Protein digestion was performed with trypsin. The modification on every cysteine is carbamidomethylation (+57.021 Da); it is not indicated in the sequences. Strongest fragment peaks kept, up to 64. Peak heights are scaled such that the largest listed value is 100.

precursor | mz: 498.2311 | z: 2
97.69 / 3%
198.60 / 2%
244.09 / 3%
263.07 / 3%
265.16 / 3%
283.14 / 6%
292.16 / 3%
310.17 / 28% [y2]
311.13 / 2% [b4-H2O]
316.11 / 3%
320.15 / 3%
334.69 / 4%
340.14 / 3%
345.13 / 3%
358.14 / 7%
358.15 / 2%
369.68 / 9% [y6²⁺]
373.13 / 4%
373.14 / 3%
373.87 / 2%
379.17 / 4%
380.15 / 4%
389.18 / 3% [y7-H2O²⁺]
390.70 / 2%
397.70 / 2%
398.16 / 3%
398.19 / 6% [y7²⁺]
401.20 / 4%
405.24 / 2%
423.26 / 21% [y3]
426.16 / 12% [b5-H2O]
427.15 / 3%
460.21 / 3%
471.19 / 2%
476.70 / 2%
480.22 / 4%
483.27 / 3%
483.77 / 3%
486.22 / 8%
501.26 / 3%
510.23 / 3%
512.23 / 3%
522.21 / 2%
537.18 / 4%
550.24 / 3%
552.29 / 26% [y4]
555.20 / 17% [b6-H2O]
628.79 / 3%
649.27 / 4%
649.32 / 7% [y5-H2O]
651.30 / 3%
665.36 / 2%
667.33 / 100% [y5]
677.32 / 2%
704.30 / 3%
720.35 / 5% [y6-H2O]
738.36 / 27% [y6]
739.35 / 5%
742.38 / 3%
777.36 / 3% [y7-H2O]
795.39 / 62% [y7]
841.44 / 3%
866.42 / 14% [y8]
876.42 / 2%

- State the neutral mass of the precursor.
  Evaluating 2 × (m/z − 1.00728) gives 994.448 Da.

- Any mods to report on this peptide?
  None to report.

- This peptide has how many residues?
  9 residues.

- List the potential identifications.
  EAGADEIYK (prob. 0.99)

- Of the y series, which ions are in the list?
  y2, y3, y4, y5, y6, y7 and y8.

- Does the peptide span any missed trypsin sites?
  Zero missed sites.

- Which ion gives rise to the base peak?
  m/z 667.33, ion y5, the last 5 residues (DEIYK), charge 1+.